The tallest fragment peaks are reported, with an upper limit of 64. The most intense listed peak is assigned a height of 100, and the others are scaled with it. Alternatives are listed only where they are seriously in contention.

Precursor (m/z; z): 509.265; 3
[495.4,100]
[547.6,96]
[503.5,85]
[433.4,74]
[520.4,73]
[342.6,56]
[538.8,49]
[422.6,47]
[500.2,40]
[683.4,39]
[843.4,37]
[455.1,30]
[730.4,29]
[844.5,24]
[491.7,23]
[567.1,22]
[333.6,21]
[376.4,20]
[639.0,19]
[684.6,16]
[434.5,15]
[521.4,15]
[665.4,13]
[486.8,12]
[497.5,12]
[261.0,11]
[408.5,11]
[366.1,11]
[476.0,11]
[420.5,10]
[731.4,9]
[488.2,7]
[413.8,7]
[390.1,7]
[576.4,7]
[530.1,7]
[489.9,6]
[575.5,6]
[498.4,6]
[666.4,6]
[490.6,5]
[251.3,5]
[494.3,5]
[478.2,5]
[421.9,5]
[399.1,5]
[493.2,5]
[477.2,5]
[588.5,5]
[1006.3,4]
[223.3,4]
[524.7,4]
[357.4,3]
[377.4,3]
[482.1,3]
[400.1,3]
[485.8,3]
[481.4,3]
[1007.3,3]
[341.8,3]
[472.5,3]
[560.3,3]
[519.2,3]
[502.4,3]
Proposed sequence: RDNTNEIYSGK[TMT6plex] - 0.99
Calculated monoisotopic mass: 1524.7735 Da
Backbone bonds with an ion: 5 of 10
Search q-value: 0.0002
Protein match: Integrin beta-1 (Itgb1, P09055)
Protein positions: 541-551
Protein's organism: Mus musculus
Precursor neutral mass: 1524.773 Da
Residues whose order the peaks leave open: R1-E6
Fragment matches:
[495.4,100] n/a
[547.6,96] b9++
[503.5,85] prec-H2O+++
[433.4,74] y2
[520.4,73] y3
[342.6,56] n/a
[538.8,49] n/a
[422.6,47] b7++
[500.2,40] n/a
[683.4,39] y4
[843.4,37] b7
[455.1,30] n/a
[730.4,29] b6
[844.5,24] b7 isotope
[491.7,23] n/a
[567.1,22] n/a
[333.6,21] n/a
[376.4,20] y1
[639.0,19] n/a
[684.6,16] n/a
[434.5,15] y2 isotope
[521.4,15] y3 isotope
[665.4,13] y4-H2O
[486.8,12] n/a
[497.5,12] n/a
[261.0,11] y3++
[408.5,11] n/a
[366.1,11] b6++
[476.0,11] n/a
[420.5,10] n/a
[731.4,9] b6 isotope
[488.2,7] n/a
[413.8,7] n/a
[390.1,7] n/a
[576.4,7] n/a
[530.1,7] n/a
[489.9,6] n/a
[575.5,6] n/a
[498.4,6] n/a
[666.4,6] n/a
[490.6,5] n/a
[251.3,5] n/a
[494.3,5] n/a
[478.2,5] n/a
[421.9,5] n/a
[399.1,5] n/a
[493.2,5] n/a
[477.2,5] n/a
[588.5,5] n/a
[1006.3,4] b8
[223.3,4] n/a
[524.7,4] n/a
[357.4,3] n/a
[377.4,3] y1 isotope
[482.1,3] n/a
[400.1,3] n/a
[485.8,3] n/a
[481.4,3] n/a
[1007.3,3] b8 isotope
[341.8,3] n/a
[472.5,3] n/a
[560.3,3] n/a
[519.2,3] n/a
[502.4,3] n/a

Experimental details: The sample comes from Mus musculus. Experimental condition: strain: C2C12; material: myoblast cells; treatment: APEX-galectin-1 proximity labeling; extract: streptavidin enrichment of biotinylated proteins. Protease: trypsin. The fragmentation method was CID, and the measurements were made on Orbitrap Fusion. Fragments were measured at unit resolution, so match them within 0.5 m/z.